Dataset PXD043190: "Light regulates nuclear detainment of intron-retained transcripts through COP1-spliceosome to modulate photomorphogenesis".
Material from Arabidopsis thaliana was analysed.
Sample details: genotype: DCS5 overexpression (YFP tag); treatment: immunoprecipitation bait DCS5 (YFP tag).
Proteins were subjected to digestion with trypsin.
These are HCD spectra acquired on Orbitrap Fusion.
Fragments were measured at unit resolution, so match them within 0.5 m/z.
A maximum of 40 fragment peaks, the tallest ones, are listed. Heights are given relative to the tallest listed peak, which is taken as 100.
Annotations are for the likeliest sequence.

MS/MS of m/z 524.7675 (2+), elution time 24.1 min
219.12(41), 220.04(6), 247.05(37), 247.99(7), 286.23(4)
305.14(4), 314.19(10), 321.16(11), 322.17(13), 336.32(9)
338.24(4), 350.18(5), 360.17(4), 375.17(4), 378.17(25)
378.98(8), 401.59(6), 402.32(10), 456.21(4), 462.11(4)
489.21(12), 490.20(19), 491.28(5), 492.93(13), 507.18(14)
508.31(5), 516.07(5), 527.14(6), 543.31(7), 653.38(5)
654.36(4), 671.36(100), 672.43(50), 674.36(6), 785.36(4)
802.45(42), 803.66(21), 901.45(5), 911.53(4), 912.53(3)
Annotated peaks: y3 +RVK 402.32; y6 +PGD 671.36; y6^2 336.32; y7 +M 802.45; y8 +V 901.45; b2 +M[Oxidation]V 247.05; b3 +M 378.17; y6-18 653.38; b3-18 360.17; a2 219.12; a3 350.18; b3 iso1 378.98; y6 iso1 672.43
Leading candidate: M[Oxidation]VMPGDRVK [almost certain, 99%]
Calculated monoisotopic mass: 1047.5205 Da; Precursor error: -0.1 ppm; Cleavages seen: 4 of 8; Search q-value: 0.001; Measured neutral mass: 1047.520 Da